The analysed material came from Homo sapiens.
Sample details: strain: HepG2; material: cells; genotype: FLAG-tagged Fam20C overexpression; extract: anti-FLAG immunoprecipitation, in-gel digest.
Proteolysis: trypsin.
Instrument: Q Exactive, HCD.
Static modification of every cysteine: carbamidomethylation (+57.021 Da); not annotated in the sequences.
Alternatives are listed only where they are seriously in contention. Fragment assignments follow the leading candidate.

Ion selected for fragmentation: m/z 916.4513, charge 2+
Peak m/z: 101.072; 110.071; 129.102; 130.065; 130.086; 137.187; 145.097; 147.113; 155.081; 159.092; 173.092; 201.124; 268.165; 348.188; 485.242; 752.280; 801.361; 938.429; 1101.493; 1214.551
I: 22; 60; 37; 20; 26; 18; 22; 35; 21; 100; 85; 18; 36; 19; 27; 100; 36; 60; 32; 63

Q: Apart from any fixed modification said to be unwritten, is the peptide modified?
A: The answer is no.

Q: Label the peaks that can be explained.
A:
101.07,imm. Q
110.07,imm. H
129.10,y1-H2O
130.09,y1-NH3
145.10,a2
147.11,y1
155.08,b2-H2O
173.09,b2
268.17,b3-H2O
348.19,y3
485.24,y4
801.36,y7
938.43,y8
1101.49,y9
1214.55,y10

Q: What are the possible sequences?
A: ATLNAFLYHMGQHSNK (near certain)

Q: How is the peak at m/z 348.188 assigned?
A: The peak at m/z 348.188 is the ion y3, which here means the last 3 residues (SNK), charge 1+.

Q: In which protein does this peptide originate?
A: ATPase family AAA domain-containing protein 3B (ATAD3B, Q5T9A4), residues 431 to 446.

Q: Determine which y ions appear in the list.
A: y1, y3, y4, y7, y8, y9 and y10.